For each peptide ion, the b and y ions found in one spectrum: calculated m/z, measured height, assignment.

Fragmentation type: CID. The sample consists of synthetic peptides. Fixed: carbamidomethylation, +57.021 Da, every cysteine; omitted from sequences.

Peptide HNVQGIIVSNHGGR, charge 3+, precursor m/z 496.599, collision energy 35
627.30  100.0 y6
675.87  88.2 y13 2+
649.34  82.4 b6
726.36  65.3 y7
762.43  62.2 b7
618.84  54.2 y12 2+
363.69  43.5 y7 2+
536.26  34.5 b5
540.26  30.6 y5
420.23  30.3 y8 2+
426.22  28.0 y4
839.45  27.5 y8
479.24  25.8 b4
289.16  24.0 y3
381.72  21.1 b7 2+
314.15  20.0 y6 2+
252.11  19.7 b2
474.77  14.5 b9 2+
600.32  13.1 b11 2+
569.31  12.6 y11 2+
325.17  10.8 b6 2+
431.25  10.1 b8 2+
861.49  9.5 b8
213.61  6.9 y4 2+
505.28  6.5 y10 2+
351.18  6.4 b3
1009.55  6.2 y10
657.34  4.7 b13 2+
1062.57  3.7 b10
268.63  3.4 b5 2+
270.64  2.7 y5 2+
232.14  2.5 y2
476.77  2.5 y9 2+
948.53  2.4 b9
175.12  2.3 y1
240.12  2.3 b4 2+
952.53  1.3 y9
1137.61  0.9 y11
531.79  0.9 b10 2+
176.09  0.4 b3 2+
145.08  0.2 y3 2+

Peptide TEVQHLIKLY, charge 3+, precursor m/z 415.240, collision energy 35
507.31  100.0 y8 2+
571.83  17.1 y9 2+
231.10  13.8 b2
393.75  5.9 y6 2+
536.34  3.2 y4
649.43  2.9 y5
457.78  2.8 y7 2+
182.08  2.3 y1
786.49  2.3 y6
295.17  1.9 y2
298.15  1.6 b5 2+
423.26  1.3 y3
531.82  1.3 b9 2+
458.22  1.2 b4
354.69  1.1 b6 2+
325.22  1.1 y5 2+
595.28  1.0 b5
330.17  1.0 b3
475.28  0.4 b8 2+
821.45  0.3 b7
708.37  0.1 b6
212.13  0.1 y3 2+
914.55  0.1 y7
949.55  0.1 b8

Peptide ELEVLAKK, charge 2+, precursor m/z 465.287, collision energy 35
687.44  100.0 y6
558.40  59.5 y5
459.33  52.1 y4
400.77  47.0 y7 2+
346.24  43.3 y3
243.13  17.4 b2
147.11  16.9 y1
655.37  16.5 b6
372.18  14.7 b3
275.21  14.6 y2
783.46  14.5 b7
344.22  8.8 y6 2+
584.33  8.1 b5
800.52  1.9 y7
279.70  1.7 y5 2+
392.23  1.7 b7 2+
471.24  1.3 b4
230.17  0.2 y4 2+

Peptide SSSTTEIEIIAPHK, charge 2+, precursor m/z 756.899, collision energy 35
452.26  100.0 y4
807.47  68.2 y7
381.22  59.6 y3
920.56  55.3 y8
1061.54  49.3 b10
565.35  39.3 y5
669.87  38.2 y12 2+
678.43  37.1 y6
1049.60  32.3 y9
1132.57  31.2 b11
948.45  31.0 b9
1150.65  22.6 y10
284.17  17.3 y2
626.35  16.5 y11 2+
1366.68  16.1 b13
1251.69  14.1 y11
835.37  12.9 b8
363.15  12.4 b4
706.33  11.9 b7
593.24  8.4 b6
1338.73  4.6 y12
713.38  3.3 y13 2+
683.85  1.5 b13 2+
262.10  1.5 b3
525.30  1.5 y9 2+
464.20  1.4 b5
1229.63  0.8 b12
404.24  0.1 y7 2+

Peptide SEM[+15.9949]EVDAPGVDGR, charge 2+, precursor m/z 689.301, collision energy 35
600.31  100.0 y6
786.37  76.2 y8
671.35  72.3 y7
778.29  48.2 b7
592.23  32.1 b5
581.26  31.0 y11 2+
1031.44  28.3 b10
347.17  20.8 y3
707.26  17.1 b6
885.44  12.5 y9
1014.49  9.9 y10
645.79  9.8 y12 2+
493.16  9.0 b4
232.14  7.5 y2
503.26  6.8 y5
1146.46  3.6 b11
364.12  3.3 b3
875.35  2.6 b8
446.24  2.4 y4
932.37  1.9 b9
1161.52  1.9 y11
1203.48  1.5 b12
443.22  1.3 y9 2+
217.08  0.7 b2
336.18  0.1 y7 2+

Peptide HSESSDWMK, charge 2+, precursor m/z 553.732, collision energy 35
969.40  100.0 y8
464.23  99.3 y3
643.23  87.8 b6
882.37  71.0 y7
960.35  36.7 b8
225.10  32.6 b2
829.31  31.7 b7
753.32  28.3 y6
278.15  10.9 y2
666.29  6.8 y5
354.14  5.3 b3
290.13  3.6 y4 2+
579.26  3.5 y4
441.17  3.0 b4
528.20  2.8 b5
480.68  2.1 b8 2+
415.16  1.6 b7 2+
485.20  0.7 y8 2+
333.65  0.2 y5 2+
264.61  0.1 b5 2+
377.17  0.1 y6 2+
322.12  0.1 b6 2+

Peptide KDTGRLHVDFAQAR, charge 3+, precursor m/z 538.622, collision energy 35
743.38  100.0 y13 2+
685.87  53.8 y12 2+
592.32  19.8 y5
511.77  17.9 b9 2+
707.35  16.4 y6
454.26  11.9 b8 2+
445.25  9.6 y4
404.72  8.7 b7 2+
806.42  6.0 y7
635.34  5.5 y11 2+
585.31  3.3 b10 2+
720.37  3.0 b13 2+
244.13  2.2 b2
808.44  2.2 b7
620.83  2.2 b11 2+
472.24  2.1 y8 2+
374.21  2.0 y3
684.85  1.6 b12 2+
403.71  1.5 y7 2+
558.30  1.3 b5
175.12  0.7 y1
671.38  0.6 b6
173.09  0.6 b3 2+
402.20  0.6 b4
345.18  0.5 b3
246.16  0.5 y2
1056.56  0.4 y9
943.47  0.4 y8
606.83  0.3 y10 2+
279.65  0.3 b5 2+
296.66  0.3 y5 2+
354.18  0.2 y6 2+
907.51  0.2 b8
223.13  0.2 y4 2+
336.20  0.1 b6 2+
1169.61  0.1 b10
1212.66  0.1 y10
1022.54  0.1 b9
1240.64  0.1 b11

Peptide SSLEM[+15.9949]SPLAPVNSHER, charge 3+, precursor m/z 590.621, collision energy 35
741.85  100.0 y13 2+
560.30  50.6 y10 2+
677.33  50.0 y12 2+
419.71  48.6 y7 2+
798.37  37.3 b15 2+
798.40  37.3 y14 2+
603.81  31.6 y11 2+
838.42  28.7 y7
455.23  13.1 y8 2+
564.23  10.5 b5
417.20  10.3 b4
642.30  9.2 y5
932.44  7.6 b9
528.25  6.9 y4
909.45  5.6 y8
733.85  5.5 b14 2+
651.27  4.5 b6
511.77  4.2 y9 2+
861.40  3.9 b8
288.16  3.4 b3
441.22  3.3 y3
175.07  1.9 b2
175.12  1.9 y1
371.19  1.9 y6 2+
748.32  1.8 b7
304.16  1.8 y2
321.65  1.4 y5 2+
1119.59  1.3 y10
1022.54  0.9 y9
841.91  0.6 y15 2+
264.63  0.4 y4 2+
221.11  0.4 y3 2+
1128.56  0.3 b11
1206.62  0.3 y11
1029.49  0.1 b10
1329.64  0.1 b13

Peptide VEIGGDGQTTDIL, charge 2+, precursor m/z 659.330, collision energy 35
1073.47  100.0 b11
958.45  65.0 b10
976.46  47.1 y10
756.35  37.5 b8
1186.56  37.1 b12
571.27  32.0 b6
562.31  29.6 y5
342.20  22.7 b3
857.40  17.5 b9
229.12  15.8 b2
747.39  14.0 y7
628.29  12.3 b7
461.26  8.8 y4
919.44  7.7 y9
360.21  7.5 y3
862.42  7.0 y8
245.19  6.6 y2
399.22  6.5 b4
1089.54  5.8 y11
456.25  5.2 b5
690.37  3.5 y6
1218.58  2.5 y12

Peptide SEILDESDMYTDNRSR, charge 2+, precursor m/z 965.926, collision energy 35
687.29  100.0 y11 2+
687.32  100.0 b6
532.30  73.4 y4
1042.47  50.2 y8
857.89  47.0 y14 2+
521.74  42.9 y8 2+
748.37  23.3 y6
622.77  18.9 y10 2+
889.38  16.6 b8
1183.48  15.6 b10
801.35  14.5 y13 2+
1399.56  14.5 b12
744.80  10.1 y12 2+
911.43  9.4 y7
579.25  9.0 y9 2+
1020.42  9.0 b9
835.35  8.1 b14 2+
330.17  7.3 b3
922.41  6.2 y15 2+
443.25  5.6 b4
774.35  5.5 b7
647.32  3.7 y5
1284.53  3.6 b11
1244.53  3.4 y10
1756.73  3.3 b15
1669.70  3.2 b14
558.28  3.0 b5
1373.58  2.5 y11
1601.69  2.0 y13
1157.50  1.5 y9
418.25  1.4 y3
878.87  1.1 b15 2+
1843.81  0.5 y15
1714.77  0.4 y14

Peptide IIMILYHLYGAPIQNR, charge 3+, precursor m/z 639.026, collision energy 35
844.95  100.0 y14 2+
627.36  35.5 y5
314.18  16.0 y5 2+
779.43  14.0 y13 2+
666.35  13.9 y11 2+
755.42  12.5 y7
722.89  11.6 y12 2+
609.34  9.6 b10 2+
1288.71  8.9 b11
580.83  5.4 b9 2+
584.38  5.3 b5
584.81  5.3 y10 2+
227.18  5.2 b2
997.59  4.6 b8
530.30  3.4 y4
417.22  3.3 y3
901.49  3.3 y15 2+
471.30  3.2 b4
1217.68  2.5 b10
358.22  2.4 b3
1160.65  2.2 b9
884.51  1.9 b7
698.39  1.7 y6
349.70  1.5 y6 2+
918.48  1.5 y8
378.21  1.4 y7 2+
693.39  1.3 b12 2+
747.45  1.2 b6
499.30  1.0 b8 2+
516.29  1.0 y9 2+
459.74  1.0 y8 2+
749.93  0.9 b13 2+
644.86  0.7 b11 2+
1031.56  0.6 y9
813.96  0.5 b14 2+
289.16  0.5 y2
870.98  0.2 b15 2+
265.66  0.1 y4 2+
1168.62  0.1 y10
1331.69  0.1 y11